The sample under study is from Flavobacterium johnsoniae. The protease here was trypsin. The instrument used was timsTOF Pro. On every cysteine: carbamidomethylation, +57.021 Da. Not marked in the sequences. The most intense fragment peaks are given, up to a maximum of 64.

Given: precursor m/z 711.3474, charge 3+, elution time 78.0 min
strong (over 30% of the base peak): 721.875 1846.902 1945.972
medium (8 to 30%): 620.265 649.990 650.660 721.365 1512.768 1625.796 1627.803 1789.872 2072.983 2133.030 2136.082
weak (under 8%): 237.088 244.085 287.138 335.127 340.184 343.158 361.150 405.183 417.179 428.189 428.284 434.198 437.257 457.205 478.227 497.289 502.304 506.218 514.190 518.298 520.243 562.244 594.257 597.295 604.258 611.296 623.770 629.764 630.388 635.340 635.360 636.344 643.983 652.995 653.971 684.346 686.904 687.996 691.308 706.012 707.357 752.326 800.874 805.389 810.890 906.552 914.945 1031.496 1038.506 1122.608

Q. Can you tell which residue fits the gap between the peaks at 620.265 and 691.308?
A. gap=71.043; residue=alanine (A); residue mass=71.037

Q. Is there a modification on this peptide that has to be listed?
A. No.

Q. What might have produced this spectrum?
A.
1. ADVGYNAGDFESYLKDVLR [99%]

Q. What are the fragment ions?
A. b_4 at 343.158 | a_5 at 478.227 | y_8++ at 497.289 | y_4 at 502.304 | b_5 at 506.218 | b_6 at 620.265 | y_5 at 630.388 | y_10++ at 635.340 | y_11-NH3++ at 684.346 | b_7 at 691.308 | y_12++ at 721.365 | y_14-NH3++ at 805.389 | y_7 at 906.552 | y_16-H2O++ at 914.945 | y_9 at 1122.608 | y_13 at 1512.768 | y_15 at 1789.872 | y_16 at 1846.902 | y_17 at 1945.972